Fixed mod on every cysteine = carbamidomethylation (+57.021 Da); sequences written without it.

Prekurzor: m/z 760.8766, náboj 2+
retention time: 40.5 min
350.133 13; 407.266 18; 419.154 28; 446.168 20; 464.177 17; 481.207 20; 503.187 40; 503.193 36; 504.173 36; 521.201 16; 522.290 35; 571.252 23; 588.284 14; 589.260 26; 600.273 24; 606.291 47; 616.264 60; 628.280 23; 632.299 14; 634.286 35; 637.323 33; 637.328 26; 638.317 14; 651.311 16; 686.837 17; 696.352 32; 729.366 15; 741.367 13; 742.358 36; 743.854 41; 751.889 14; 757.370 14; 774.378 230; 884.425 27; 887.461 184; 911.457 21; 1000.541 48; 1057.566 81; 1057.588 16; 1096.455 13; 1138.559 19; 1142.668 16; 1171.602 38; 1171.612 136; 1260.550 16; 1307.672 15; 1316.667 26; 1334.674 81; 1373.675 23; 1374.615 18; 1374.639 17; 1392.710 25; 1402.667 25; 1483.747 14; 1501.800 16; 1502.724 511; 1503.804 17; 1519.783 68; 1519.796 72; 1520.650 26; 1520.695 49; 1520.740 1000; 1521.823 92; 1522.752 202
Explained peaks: y3 +FLK = 407.266 | y4 +D = 522.290 | y5 +D = 637.323 | y6 +H = 774.378 | y7 +I = 887.461 | y8 +L = 1000.541 | y9 +G = 1057.566 | y10 +N = 1171.612 | y11 +Y = 1334.674 | y12^2 +G = 696.352 | b3 +EGY = 350.133 | b4 +N = 464.177 | b5 +G = 521.201 | b6 +L = 634.286 | b8 +IH = 884.425 | b12 = 1374.639 | y11-H2O = 1316.667 | y12-H2O = 1373.675 | b4-H2O = 446.168 | b5-H2O = 503.187 | b5-NH3 = 504.173 | b6-H2O = 616.264 | b7-H2O = 729.366 | b10-H2O = 1096.455 | a6 = 606.291 | p = 1520.740 | internal IHDD = 481.207
Top hit: EGYNGLIHDDFLK (confidence 99%)
Modified residues: none; Formula: C69H101N17O22; Theoretical neutral mass: 1519.7307 Da; Mass error: +5.2 ppm; Bonds covered: 11 of 12; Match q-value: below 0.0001; Taxon: Chryseobacterium nematophagum; Order not shown by the fragments: F11-L12

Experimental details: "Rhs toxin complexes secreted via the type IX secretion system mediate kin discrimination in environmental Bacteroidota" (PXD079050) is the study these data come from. Organism(s): Chryseobacterium nematophagum. Experimental condition: material: culture supernatant (secreted proteins); time: overnight culture; extract: TCA precipitation. Digestion enzyme: trypsin. Instrument | timsTOF HT.